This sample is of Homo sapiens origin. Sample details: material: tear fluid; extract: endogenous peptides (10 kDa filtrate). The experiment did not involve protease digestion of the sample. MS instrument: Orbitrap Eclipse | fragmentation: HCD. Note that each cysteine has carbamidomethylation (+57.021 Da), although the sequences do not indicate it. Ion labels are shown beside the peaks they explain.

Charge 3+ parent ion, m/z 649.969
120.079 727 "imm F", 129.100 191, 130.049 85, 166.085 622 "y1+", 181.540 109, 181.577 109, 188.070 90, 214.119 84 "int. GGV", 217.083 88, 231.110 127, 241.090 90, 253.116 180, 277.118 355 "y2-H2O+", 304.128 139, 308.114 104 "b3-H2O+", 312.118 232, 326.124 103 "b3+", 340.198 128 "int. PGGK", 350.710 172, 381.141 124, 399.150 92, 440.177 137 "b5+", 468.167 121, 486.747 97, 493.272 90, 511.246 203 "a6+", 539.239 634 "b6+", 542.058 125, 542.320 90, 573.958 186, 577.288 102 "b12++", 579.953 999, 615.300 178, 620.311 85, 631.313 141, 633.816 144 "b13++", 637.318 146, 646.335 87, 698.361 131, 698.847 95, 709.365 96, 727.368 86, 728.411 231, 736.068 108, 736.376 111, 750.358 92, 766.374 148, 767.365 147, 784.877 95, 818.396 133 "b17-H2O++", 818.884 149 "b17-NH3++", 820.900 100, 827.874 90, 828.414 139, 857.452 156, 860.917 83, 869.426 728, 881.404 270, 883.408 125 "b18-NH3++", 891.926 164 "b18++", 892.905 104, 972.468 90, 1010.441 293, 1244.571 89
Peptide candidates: {"GMHGGVPGGKQFIENGSEF": 0.90}
Modifications: none; Theoretical neutral mass: 1946.8945 Da; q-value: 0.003; Organism: Homo sapiens; Neutral mass: 1946.885 Da